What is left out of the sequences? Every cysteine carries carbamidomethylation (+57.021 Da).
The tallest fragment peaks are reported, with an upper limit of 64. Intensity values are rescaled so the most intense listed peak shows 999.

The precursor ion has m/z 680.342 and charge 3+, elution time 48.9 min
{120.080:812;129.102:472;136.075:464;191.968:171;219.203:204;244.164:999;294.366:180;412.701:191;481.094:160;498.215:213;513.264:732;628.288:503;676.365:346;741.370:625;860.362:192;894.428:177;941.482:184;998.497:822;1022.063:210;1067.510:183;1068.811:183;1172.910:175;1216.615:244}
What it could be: {"YKEAAIM[Oxidation]AFGSILDGPDPK": 0.99}
Modified residues: oxidation on M7
Elemental formula: C92H143N21O29S
Calculated monoisotopic mass: 2038.0081 Da
Bonds covered: 9 of 18
Source protein: Importin N-terminal domain-containing protein (imb-1, Q9BIB8)
Protein positions: 388-406
Observed mass: 2038.004 Da
Residues whose order the peaks leave open: Y1-I6, S11-I12, G15-D17, P18-K19
Assigned peaks:
mz,ion
244.164,y2
998.497,y10
120.080,imm. F
513.264,y5
741.370,y7
628.288,y6
129.102,y1-H2O
136.075,imm. Y
676.365,b6
1216.615,y12
941.482,y9
894.428,b8

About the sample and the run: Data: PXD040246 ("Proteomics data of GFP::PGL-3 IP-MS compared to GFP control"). Source species: Caenorhabditis elegans. Conditions of this sample: material: embryos; treatment: heat stress (26 °C); extract: GFP-Trap immunoprecipitation. The proteins underwent trypsin digestion. Fragmentation by HCD; spectra measured on Orbitrap Exploris 480.